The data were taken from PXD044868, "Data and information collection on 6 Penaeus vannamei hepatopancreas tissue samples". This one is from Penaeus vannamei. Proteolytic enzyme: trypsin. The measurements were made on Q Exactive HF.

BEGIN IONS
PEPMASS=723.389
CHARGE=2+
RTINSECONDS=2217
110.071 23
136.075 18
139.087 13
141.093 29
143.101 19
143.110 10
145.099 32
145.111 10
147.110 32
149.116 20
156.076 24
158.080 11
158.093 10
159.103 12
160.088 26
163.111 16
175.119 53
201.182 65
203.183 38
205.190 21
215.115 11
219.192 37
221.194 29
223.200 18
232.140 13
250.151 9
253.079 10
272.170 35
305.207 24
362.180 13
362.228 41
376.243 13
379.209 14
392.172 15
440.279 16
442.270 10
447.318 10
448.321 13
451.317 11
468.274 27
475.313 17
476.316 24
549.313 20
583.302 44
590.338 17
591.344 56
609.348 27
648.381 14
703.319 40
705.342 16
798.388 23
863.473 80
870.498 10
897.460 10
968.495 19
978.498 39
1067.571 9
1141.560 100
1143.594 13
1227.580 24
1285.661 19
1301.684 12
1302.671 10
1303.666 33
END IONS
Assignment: [iTRAQ8plex]-YDSQVAVFGR 99%
Mods: an iTRAQ 8-plex tag on the N-terminus | Explained intensity: 28% | Cleavages seen: 8 of 9 | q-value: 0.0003 | From protein: E1 ubiquitin-activating enzyme (C7M84_022108, A0A423U7J2) | Species: Penaeus vannamei | Precursor neutral mass: 1444.763 Da
Fragment ions:
  175.119 y1+
  232.140 y2+
  379.209 y3+
  549.313 y5+
  648.381 y6+
  863.473 y8+
  978.498 y9+
  468.274 b1+
  583.302 b2+
  798.388 b4+
  897.460 b5+
  968.495 b6+
  1067.571 b7+
  158.093 y1-NH3+
  215.115 y2-NH3+
  362.180 y3-NH3+
  440.279 a1+
  136.075 immonium Y